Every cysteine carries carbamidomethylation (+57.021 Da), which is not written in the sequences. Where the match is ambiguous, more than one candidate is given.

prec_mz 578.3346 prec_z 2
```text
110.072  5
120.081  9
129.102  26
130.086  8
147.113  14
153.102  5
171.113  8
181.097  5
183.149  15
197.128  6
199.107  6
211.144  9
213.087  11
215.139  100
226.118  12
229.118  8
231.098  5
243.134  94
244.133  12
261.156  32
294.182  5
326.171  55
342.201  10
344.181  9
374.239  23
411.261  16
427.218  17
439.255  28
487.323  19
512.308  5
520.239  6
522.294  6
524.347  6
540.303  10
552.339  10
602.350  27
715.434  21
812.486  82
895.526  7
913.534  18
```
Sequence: LETPLDILNK [near certain, 99%]
Formula: C52H90N12O17; Theoretical neutral mass: 1154.6547 Da; Error: -0.0 ppm; Cleavages seen: 8 of 9; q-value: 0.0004; Stretches of unproven order: L1-E2
Fragment assignments:
```text
110.072  5 ?
120.081  9 ?
129.102  26 y1-H2O
130.086  8 y1-NH3
147.113  14 y1
153.102  5 ?
171.113  8 TP-CO internal
181.097  5 TP-H2O internal
183.149  15 PL-CO internal
197.128  6 ?
199.107  6 TP internal
211.144  9 PL internal
213.087  11 ET-H2O internal
215.139  100 a2
226.118  12 ?
229.118  8 LD internal
231.098  5 ET internal
243.134  94 b2
244.133  12 ?
261.156  32 y2
294.182  5 ?
326.171  55 b3-H2O
342.201  10 LDI internal
344.181  9 b3
374.239  23 y3
411.261  16 ?
427.218  17 TPLD internal
439.255  28 PLDI internal
487.323  19 y4
512.308  5 ?
520.239  6 ?
522.294  6 ?
524.347  6 ?
540.303  10 ?
552.339  10 PLDIL internal
602.350  27 y5
715.434  21 y6
812.486  82 y7
895.526  7 ?
913.534  18 y8
```

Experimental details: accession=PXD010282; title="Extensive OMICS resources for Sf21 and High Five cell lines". The study covers Spodoptera frugiperda and Trichoplusia ni. Protease used: trypsin. Fragment m/z values are singly charged equivalents where a charge could be assigned, and as recorded otherwise.